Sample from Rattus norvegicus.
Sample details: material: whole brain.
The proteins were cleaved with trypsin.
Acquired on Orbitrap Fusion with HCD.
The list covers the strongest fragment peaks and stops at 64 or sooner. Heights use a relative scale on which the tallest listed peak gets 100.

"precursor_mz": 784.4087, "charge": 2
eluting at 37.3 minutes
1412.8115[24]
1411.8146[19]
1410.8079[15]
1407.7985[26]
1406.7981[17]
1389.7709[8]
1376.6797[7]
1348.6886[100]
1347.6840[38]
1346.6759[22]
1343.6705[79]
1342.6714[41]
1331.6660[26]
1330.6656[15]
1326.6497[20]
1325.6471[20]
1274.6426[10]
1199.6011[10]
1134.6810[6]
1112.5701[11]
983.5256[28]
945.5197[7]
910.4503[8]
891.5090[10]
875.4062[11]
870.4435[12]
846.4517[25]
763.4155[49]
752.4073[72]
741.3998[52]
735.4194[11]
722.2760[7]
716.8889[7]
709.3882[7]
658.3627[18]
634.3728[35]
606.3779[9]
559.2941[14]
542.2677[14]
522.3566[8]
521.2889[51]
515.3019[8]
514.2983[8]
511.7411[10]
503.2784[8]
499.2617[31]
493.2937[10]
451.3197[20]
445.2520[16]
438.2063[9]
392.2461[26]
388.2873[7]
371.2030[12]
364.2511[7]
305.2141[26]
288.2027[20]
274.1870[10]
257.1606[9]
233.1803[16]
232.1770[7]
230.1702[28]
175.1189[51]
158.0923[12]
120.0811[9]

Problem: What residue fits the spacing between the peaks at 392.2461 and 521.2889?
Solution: The two peaks differ by 129.0428; this matches glutamate (E), residue mass 129.0426.

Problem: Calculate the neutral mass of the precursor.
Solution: The neutral mass is 1566.803 Da, from (m/z − 1.00728) × 2.

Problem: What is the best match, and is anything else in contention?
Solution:
1) [TMTpro]-SELEM[Oxidation]VNGNVR (confidence 99%)

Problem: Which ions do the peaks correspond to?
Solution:
y1-NH3: 158.0923
y1: 175.1189
y2-NH3: 257.1606
y2: 274.1870
cleaved tag: 305.2141
a1: 364.2511
y3-NH3: 371.2030
b1: 392.2461
y4: 445.2520
a2: 493.2937
b2-H2O: 503.2784
b2: 521.2889
y5-NH3: 542.2677
y5: 559.2941
a3: 606.3779
b3: 634.3728
y6: 658.3627
a4: 735.4194
y7-CH4SO: 741.3998
prec-CH4SO(2+): 752.4073
b4: 763.4155
b5-CH4SO: 846.4517
y8-CH4SO: 870.4435
b5: 910.4503
b6-CH4SO: 945.5197
y9-CH4SO: 983.5256
y10-CH4SO: 1112.5701
b10-NH3: 1376.6797

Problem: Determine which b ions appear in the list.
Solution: b1, b2, b3, b4 and b5.

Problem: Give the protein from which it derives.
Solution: Target of myb1 homolog (Chicken), isoform CRA_a (Tom1, A6JY95), residues 222 to 232.